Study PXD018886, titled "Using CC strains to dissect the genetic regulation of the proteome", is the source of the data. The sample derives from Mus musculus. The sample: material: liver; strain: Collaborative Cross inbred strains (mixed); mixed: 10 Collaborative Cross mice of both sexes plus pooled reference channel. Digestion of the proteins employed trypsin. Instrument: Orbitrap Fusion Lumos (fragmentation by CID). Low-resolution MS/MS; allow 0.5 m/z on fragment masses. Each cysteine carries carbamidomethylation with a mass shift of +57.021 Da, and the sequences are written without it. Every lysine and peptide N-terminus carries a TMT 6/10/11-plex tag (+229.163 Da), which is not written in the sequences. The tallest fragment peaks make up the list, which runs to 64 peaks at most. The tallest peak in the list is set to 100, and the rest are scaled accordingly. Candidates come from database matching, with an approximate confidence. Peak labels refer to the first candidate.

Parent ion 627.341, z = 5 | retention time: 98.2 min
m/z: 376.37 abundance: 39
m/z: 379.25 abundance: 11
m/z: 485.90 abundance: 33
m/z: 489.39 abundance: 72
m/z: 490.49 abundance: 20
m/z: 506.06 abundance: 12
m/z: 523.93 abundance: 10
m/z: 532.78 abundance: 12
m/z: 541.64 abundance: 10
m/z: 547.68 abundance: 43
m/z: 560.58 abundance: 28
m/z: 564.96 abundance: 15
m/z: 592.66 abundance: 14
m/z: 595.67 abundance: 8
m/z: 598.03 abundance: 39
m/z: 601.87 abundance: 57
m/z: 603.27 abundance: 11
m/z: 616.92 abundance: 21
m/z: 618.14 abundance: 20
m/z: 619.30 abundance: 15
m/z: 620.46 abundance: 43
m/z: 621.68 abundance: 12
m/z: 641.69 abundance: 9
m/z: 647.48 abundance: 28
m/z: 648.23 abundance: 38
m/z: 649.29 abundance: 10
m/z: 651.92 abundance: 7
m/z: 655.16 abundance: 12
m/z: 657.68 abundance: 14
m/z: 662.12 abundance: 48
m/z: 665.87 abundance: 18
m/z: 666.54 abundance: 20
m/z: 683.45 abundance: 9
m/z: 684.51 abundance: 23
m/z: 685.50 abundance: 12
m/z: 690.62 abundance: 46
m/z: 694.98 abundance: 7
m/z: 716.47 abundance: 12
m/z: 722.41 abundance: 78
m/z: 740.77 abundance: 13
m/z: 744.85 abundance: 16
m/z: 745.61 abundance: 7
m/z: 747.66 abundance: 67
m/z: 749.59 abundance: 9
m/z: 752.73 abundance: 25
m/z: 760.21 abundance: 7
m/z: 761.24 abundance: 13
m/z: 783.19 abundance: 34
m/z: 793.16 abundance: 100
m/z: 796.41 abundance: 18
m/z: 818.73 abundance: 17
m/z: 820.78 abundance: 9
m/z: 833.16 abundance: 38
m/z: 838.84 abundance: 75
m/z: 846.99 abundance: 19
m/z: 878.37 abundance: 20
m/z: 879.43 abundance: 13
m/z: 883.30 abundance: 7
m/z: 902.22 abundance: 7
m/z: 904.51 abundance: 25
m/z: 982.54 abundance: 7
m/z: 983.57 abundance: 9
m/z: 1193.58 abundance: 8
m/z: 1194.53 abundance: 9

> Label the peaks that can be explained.
376.37 (y1); 489.39 (y2); 620.46 (y3); 379.25 (y4 2+); 749.59 (y9 2+); 820.78 (y11 2+); 547.68 (y11 3+); 902.22 (y12 2+); 601.87 (y12 3+); 690.62 (y14 3+); 752.73 (y15 3+); 796.41 (y16 3+); 665.87 (b8 2+); 783.19 (b10 2+); 818.73 (b11 2+); 846.99 (b12 2+); 722.41 (b14 3+); 793.16 (b16 3+); 747.66 (b9 2+ or b4); 838.84 (y17 3+ or b17 3+); 1193.58 (b7 or y16 2+); 490.49 (y2 13C)

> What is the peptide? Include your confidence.
1) LYLQMWEHYAAGNKPDHMIK (confidence 99%)

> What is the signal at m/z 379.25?
Peak at m/z 379.25, assigned y4 2+: the last 4 residues (HMIK), charge 2+.